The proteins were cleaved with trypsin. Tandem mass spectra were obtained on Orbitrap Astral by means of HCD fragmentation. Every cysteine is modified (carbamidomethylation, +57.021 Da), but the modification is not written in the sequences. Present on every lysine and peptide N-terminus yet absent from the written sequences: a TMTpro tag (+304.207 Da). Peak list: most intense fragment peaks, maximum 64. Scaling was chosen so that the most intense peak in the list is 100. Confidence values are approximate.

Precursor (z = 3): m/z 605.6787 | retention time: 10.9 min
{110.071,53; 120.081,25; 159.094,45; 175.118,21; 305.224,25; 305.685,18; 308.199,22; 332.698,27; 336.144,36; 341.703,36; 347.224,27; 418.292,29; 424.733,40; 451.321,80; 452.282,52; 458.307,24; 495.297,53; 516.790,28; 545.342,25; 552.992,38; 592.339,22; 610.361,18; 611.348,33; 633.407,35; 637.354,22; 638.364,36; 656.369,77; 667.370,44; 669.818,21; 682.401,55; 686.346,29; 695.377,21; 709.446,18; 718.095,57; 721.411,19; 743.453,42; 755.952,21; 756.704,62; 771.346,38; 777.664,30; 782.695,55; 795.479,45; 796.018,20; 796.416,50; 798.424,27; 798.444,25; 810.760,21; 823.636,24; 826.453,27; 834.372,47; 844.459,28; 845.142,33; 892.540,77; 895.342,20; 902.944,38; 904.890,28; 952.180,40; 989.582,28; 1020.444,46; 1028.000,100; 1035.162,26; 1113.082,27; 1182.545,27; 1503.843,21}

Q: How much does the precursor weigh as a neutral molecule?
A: First m/z − 1.00728, then × 3: 1814.014 Da.

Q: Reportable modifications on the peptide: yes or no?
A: Negative.

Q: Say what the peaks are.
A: {"y1 +R": 175.118, "y4 +LGL": 458.307, "y5 +S": 545.342, "y6 +H": 682.401, "y6++": 341.703, "y7 +L": 795.479, "y8 +P": 892.540, "y9 +P": 989.582, "y9++": 495.297, "b1 +F": 452.282, "b2 +W": 638.364, "b4 +TS": 826.453, "y6-H2O++": 332.698, "b3-H2O": 721.411, "a2": 610.361, "a4": 798.444, "int. PPL": 308.199, "imm. H": 110.071, "imm. F": 120.081, "imm. W": 159.094}

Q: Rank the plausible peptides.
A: FWTSPPLHSLGLR (confidence 99%)

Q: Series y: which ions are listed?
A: y1, y4, y5, y6, y7, y8 and y9.

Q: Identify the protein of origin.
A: Stabilin-1 (STAB1, Q9NY15), residues 1915 to 1927.